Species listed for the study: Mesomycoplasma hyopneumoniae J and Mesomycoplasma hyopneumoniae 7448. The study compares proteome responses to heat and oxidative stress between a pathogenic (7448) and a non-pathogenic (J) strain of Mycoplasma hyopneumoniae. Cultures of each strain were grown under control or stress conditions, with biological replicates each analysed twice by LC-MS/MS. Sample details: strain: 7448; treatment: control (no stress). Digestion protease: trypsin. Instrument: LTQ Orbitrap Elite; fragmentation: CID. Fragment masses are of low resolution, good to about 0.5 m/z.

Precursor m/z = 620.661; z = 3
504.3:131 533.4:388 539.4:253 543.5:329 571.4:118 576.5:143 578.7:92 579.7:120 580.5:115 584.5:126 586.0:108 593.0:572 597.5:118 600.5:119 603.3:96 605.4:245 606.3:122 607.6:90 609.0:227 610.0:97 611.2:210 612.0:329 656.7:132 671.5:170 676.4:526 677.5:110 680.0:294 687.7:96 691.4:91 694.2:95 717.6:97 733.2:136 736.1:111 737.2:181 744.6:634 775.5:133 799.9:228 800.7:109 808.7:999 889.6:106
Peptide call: MLQELSRLNVADNTGAK (secure, 99%)
Theoretical neutral mass: 1858.9571 Da | Neutral mass: 1858.961 Da
Fragment matches: 543.5 is b9^2, 593.0 is b10^2, 605.4 is y6, 606.3 is y6 13C, 676.4 is y7, 677.5 is y7 13C, 680.0 is y13^2, 744.6 is y14^2, 775.5 is y8, 808.7 is y15^2, 889.6 is y9